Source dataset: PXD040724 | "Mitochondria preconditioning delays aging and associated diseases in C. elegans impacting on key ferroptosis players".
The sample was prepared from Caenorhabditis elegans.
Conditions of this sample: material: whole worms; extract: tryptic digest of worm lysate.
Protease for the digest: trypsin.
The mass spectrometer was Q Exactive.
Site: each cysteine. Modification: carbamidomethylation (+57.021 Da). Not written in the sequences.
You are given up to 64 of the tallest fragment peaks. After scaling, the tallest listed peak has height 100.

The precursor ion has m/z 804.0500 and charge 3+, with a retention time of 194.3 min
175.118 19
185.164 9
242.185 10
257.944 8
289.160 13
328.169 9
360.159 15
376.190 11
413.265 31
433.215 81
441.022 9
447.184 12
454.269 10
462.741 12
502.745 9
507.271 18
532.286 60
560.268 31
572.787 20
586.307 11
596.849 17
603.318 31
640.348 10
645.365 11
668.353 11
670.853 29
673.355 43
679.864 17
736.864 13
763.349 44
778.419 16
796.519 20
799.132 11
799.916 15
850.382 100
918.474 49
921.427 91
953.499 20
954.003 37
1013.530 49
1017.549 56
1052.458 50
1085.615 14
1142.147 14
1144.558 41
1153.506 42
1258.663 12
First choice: SPFDILPTAAMLTMASCAVGSNR [90%]
Modified residues: only the fixed ones | Formula: C102H168N28O33S3 | Precursor error: -8.7 ppm | Bonds covered: 16 of 22 | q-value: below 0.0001 | Observed mass: 2409.128 Da | Residues whose order the peaks leave open: S1-D4, P7-A10
Matched peaks: 850.38 y8+ | 921.43 y9+ | 433.22 y4+ | 532.29 y5+ | 1052.46 y10+ | 1013.53 b10+ | 763.35 y7+ | 673.36 b6+ | 1153.51 y11+ | 1144.56 b11+ | 603.32 y6+ | 560.27 b5+ | 175.12 y1+ | 289.16 y2+ | 447.18 b4+ | 376.19 y3+